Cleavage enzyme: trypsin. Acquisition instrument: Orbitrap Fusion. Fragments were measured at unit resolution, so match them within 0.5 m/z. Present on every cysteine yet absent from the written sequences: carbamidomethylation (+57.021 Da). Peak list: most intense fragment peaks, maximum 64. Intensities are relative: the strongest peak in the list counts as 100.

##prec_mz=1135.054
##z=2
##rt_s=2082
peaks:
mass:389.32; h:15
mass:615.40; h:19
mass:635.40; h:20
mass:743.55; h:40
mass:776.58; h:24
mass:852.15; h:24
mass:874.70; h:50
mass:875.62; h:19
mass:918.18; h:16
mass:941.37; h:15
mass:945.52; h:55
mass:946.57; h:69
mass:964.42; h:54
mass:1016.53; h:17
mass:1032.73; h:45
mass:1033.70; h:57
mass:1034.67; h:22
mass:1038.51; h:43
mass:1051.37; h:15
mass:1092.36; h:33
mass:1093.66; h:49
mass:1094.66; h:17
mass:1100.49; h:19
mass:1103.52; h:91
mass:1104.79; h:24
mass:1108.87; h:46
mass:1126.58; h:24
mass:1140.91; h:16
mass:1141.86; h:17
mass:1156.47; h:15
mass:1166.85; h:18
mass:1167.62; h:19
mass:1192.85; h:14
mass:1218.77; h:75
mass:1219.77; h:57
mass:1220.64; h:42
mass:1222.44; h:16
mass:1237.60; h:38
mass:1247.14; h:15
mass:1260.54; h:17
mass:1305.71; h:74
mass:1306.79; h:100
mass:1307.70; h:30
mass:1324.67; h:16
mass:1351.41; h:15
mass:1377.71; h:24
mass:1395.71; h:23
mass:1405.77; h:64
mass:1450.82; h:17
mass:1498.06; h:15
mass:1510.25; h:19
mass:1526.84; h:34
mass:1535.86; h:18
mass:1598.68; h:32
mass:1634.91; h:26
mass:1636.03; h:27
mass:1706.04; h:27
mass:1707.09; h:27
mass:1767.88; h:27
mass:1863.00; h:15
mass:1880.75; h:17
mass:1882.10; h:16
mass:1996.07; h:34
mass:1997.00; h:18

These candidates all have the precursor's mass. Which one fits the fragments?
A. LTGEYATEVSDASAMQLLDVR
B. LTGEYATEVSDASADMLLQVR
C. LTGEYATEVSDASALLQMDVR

(A)
Matched fragment ions of the b and y series: 22 for A, 17 for B and 18 for C.

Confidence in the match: 99%
Identified fragments:
* 389.32 = y3 +DVR
* 615.40 = y5 +LL
* 743.55 = y6 +Q
* 874.70 = y7 +M
* 945.52 = y8 +A
* 1032.73 = y9 +S
* 1103.52 = y10 +A
* 1218.77 = y11 +D
* 1305.71 = y12 +S
* 1634.91 = y15 +TEV
* 1706.04 = y16 +A
* 635.40 = b6
* 964.42 = b9 +TEV
* 1051.37 = b10 +S
* 1166.85 = b11 +D
* 1237.60 = b12 +A
* 1324.67 = b13 +S
* 1395.71 = b14 +A
* 1526.84 = b15 +M
* 1767.88 = b17 +QL
* 1996.07 = b19 +LD
* 946.57 = b9-H2O
* 1033.70 = b10-H2O
* 1306.79 = b13-H2O
* 1377.71 = b14-H2O
* 1863.00 = b18-H2O
* 875.62 = y7 isotope
* 1034.67 = b10-H2O isotope
* 1219.77 = y11 isotope
* 1307.70 = b13-H2O isotope
* 1636.03 = y15 isotope
* 1707.09 = y16 isotope
* 1997.00 = b19 isotope